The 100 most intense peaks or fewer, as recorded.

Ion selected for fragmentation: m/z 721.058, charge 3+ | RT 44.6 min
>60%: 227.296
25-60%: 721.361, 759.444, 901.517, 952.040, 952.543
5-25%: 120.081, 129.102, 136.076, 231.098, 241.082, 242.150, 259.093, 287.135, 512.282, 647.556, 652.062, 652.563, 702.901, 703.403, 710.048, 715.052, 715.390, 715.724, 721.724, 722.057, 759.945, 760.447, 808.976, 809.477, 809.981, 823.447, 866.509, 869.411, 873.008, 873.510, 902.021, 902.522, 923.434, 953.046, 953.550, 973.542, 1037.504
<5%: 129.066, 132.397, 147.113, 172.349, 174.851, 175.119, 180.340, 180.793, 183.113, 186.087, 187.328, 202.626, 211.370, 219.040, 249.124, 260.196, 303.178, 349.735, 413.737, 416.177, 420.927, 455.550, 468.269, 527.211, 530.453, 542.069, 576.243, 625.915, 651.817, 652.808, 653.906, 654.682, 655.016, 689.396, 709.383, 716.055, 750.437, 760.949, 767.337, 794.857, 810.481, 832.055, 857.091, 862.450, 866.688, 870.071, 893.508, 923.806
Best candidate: EETGQVLERGPVLQLHDLK - 0.99
Mods: none | Elemental formula: C94H157N27O31 | Calculated monoisotopic mass: 2160.1539 Da | Bond coverage: 10 of 18 | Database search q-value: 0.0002 | Protein match: Cell surface glycoprotein MUC18 (MCAM, P43121) | Residues: 380-398 | Taxon: Homo sapiens | Order taken from the database: E8-V12, L13-L15, H16-D17
Fragment assignments: 129.10 y1-H2O, 147.11 y1, 231.10 a2, 241.08 b2-H2O, 259.09 b2, 260.20 y2, 287.14 internal TGQ, 416.18 internal ETGQ, 512.28 y4, 527.21 b5-H2O, 702.90 y12^2, 703.40 y12^2+i, 715.05 precursor-H2O^3, 715.39 precursor-NH3^3, 715.72 precursor-NH3^3+i, 716.06 precursor-NH3^3+2i, 750.44 y13-H2O^2, 759.44 y13^2, 759.95 y13^2+i, 760.45 y13^2+2i, 760.95 y13^2+3i, 808.98 y14^2, 809.48 y14^2+i, 809.98 y14^2+2i, 810.48 y14^2+3i, 866.51 y7, 873.01 y15^2, 873.51 y15^2+i, 901.52 y16^2, 902.02 y16^2+i, 902.52 y16^2+2i, 952.04 y17^2, 952.54 y17^2+i, 953.05 y17^2+2i, 953.55 y17^2+3i

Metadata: The sample material stems from Homo sapiens. The peptides come from proteins digested with trypsin. For these measurements the instrument was Orbitrap Exploris 480 and fragmentation was done by HCD.